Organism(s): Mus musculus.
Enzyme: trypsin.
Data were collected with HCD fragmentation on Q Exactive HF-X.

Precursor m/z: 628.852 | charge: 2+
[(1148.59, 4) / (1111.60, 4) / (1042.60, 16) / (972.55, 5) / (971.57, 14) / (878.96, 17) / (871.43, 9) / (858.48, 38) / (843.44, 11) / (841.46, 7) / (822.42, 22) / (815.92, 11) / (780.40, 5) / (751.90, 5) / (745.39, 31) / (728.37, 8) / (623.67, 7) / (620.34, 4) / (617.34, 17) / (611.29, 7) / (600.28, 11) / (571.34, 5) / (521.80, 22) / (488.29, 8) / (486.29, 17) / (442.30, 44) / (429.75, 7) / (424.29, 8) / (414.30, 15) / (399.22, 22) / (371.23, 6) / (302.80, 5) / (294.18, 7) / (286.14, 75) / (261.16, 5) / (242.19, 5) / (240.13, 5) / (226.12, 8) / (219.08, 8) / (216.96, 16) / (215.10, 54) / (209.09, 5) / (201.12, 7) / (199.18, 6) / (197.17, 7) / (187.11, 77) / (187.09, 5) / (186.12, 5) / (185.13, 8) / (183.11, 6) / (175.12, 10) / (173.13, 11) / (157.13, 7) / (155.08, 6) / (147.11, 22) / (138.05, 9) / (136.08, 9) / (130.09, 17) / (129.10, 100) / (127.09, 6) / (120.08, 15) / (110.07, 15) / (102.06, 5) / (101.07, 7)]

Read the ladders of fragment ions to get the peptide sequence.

From precursor m/z 628.852 and charge 2+, the neutral mass comes to 1255.689 Da.

y ladder as read from the C-terminus, with water plus a proton (19.018) as the base:
y1 147.11: +128.09 = K
y2 261.16: +114.05 = N
y4 488.29: +227.13 = a gap that fits A + R, or L/I + N, or Q + V (order open)
y5 617.34: +129.05 = E
y6 745.39: +128.05 = Q
y7 858.48: +113.09 = L/I
y8 971.57: +113.09 = L/I
y9 1042.60: +71.03 = A
From the end of the y ladder to the whole peptide (MH+): 214.10 = a gap that fits D + V (order open)

b ions read from the N-terminal end; the starting point is a proton (1.007):
b2 215.10: +214.09 = a gap that fits D + V (order open)
b3 286.14: +71.04 = A
b4 399.22: +113.08 = L/I

That gives [gap 214.09]ALLQE[gap 227.13]NK; these steps do not settle the rest. Mass does not tell L from I, so L stands for either.

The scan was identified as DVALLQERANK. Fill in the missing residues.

214.09 Da is DV, whose residues add up to 214.095.
227.13 Da is RA, whose residues add up to 227.138.
The peptide's calculated mass is 1255.688 Da.

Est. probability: 0.95
Fragment assignments: y1 (147.11), y2 (261.16), y4 (488.29), y5 (617.34), y6 (745.39), y7 (858.48), y7 2+ (429.75), y8 (971.57), y8 2+ (486.29), y9 (1042.60), y9 2+ (521.80), y10 2+ (571.34), b2 (215.10), b3 (286.14), b4 (399.22), y1-H2O (129.10), y1-NH3 (130.09), y6-NH3 (728.37), y7-NH3 (841.46), a2 (187.11), a4 (371.23), prec-NH3 2+ (620.34), internal AL-CO (157.13), internal AL (185.13), immonium Q (101.07), immonium E (102.06)